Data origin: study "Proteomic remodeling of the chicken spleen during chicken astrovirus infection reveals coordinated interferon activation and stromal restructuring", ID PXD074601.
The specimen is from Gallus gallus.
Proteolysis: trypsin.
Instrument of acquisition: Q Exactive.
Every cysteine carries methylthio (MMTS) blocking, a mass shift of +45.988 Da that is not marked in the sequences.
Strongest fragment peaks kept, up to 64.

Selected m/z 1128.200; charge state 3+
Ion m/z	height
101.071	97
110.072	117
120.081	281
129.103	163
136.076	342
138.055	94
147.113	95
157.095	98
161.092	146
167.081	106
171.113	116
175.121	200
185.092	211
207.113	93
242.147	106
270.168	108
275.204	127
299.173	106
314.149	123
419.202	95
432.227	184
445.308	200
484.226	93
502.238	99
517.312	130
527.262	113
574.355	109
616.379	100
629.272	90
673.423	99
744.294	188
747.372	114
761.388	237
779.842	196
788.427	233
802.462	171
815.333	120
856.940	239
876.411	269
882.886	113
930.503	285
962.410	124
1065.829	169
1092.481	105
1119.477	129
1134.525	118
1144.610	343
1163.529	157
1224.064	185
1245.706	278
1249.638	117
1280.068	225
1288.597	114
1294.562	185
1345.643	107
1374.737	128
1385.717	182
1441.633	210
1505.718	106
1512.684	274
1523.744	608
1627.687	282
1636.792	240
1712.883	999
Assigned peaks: y13 = 1523.744; imm(Y) = 136.076; imm(F) = 120.081; y11 = 1245.706; y22-NH3^2+ = 1280.068; y4 = 445.308; y7 = 802.462; y1-H2O = 129.103; a2 = 161.092; y12 = 1374.737; y2 = 275.204; y20-NH3^2+ = 1134.525; y22^2+ = 1288.597; y5 = 574.355; y26^2+ = 1505.718; y6 = 673.423; b5-H2O = 502.238; imm(Q) = 101.071; y1 = 147.113
Sequences that fit:
1) TSPSFSSLQYQDAGNYICETTLQEVEGLKK (90%)
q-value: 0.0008; Precursor neutral mass: 3381.578 Da; Order not fixed by the main ion series: T1-S4, F5-L8, Q9-I17, T20-Q23, G27-L28
Probably mixed in: SFEAGHDAFMAEFVYEYSR/2 at m/z 1128.49, with b7 = 744.294; b8 = 815.333; y9 = 1163.529; y12 = 1512.684